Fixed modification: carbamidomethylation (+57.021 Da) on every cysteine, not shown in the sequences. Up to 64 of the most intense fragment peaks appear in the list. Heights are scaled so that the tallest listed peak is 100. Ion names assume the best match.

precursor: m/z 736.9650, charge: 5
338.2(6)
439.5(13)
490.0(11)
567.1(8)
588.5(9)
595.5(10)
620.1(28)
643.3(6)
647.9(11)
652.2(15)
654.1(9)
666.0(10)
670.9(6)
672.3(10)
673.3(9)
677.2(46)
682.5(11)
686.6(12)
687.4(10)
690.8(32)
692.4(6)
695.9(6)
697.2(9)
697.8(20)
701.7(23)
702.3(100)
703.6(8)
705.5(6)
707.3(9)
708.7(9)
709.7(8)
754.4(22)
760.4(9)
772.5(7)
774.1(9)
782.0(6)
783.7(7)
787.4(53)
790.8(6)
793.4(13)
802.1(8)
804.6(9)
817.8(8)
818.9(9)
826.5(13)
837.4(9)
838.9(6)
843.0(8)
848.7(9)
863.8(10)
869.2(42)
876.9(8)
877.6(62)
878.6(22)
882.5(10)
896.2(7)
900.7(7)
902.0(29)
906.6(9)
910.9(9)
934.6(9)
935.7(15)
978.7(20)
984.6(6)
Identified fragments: -
Call: no peptide assigned
Measured neutral mass: 3679.789 Da

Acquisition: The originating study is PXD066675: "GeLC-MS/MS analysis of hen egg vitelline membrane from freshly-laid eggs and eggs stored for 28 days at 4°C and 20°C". The analysed material came from Gallus gallus. Experimental condition: strain: Lohmann Tradition laying hens; material: egg vitelline membrane; time: 28 days storage; treatment: storage at 20 °C. Proteolytic enzyme: trypsin. Spectra from LTQ Orbitrap Velos. Fragment m/z values are accurate only to about 0.5.